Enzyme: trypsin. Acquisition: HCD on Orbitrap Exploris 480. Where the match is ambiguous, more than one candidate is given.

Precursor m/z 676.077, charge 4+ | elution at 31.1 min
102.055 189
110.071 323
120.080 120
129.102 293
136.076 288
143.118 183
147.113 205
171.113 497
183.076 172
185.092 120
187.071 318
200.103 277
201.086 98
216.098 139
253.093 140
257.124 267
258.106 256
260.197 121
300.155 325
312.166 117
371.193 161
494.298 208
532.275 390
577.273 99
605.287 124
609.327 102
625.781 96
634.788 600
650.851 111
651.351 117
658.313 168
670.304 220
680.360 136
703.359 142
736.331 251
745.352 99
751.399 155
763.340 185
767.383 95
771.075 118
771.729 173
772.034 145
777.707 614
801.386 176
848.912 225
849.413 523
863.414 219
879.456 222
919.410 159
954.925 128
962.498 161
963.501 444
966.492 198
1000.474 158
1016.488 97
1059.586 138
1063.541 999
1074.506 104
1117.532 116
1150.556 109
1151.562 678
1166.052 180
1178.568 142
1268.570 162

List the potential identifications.
LGEAPSFGHTIFEHDPSGAAADAYLK
Probability: 99%
Lower-ranked matches: none in contention

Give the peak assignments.
m/z 102.055: imm(E)
m/z 110.071: imm(H)
m/z 120.080: imm(F)
m/z 129.102: y1-H2O
m/z 136.076: imm(Y)
m/z 143.118: a2
m/z 147.113: y1
m/z 171.113: b2
m/z 183.076: internal EA-H2O
m/z 185.092: internal PS
m/z 187.071: internal GE
m/z 200.103: internal GAA
m/z 201.086: internal EA
m/z 216.098: internal SGA
m/z 253.093: internal HD
m/z 258.106: internal GEA
m/z 260.197: y2
m/z 300.155: b3
m/z 371.193: b4
m/z 494.298: y4
m/z 532.275: y11++
m/z 609.327: y5
m/z 658.313: y13++
m/z 680.360: y6
m/z 745.352: y21+++
m/z 751.399: y7
m/z 777.707: y22+++
m/z 801.386: y23+++
m/z 863.414: y25+++
m/z 879.456: y9
m/z 966.492: y10
m/z 1000.474: y19++
m/z 1063.541: y11
m/z 1117.532: y21++
m/z 1166.052: y22++
m/z 1178.568: y12

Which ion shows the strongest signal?
m/z 1063.541 represents y11, namely the last 11 residues (PSGAAADAYLK), charge 1+.

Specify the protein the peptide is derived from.
Cobyrinic acid ac-diamide synthase (Amuc_0079, B2ULD5), residues 220 to 245.

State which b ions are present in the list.
b2, b3 and b4.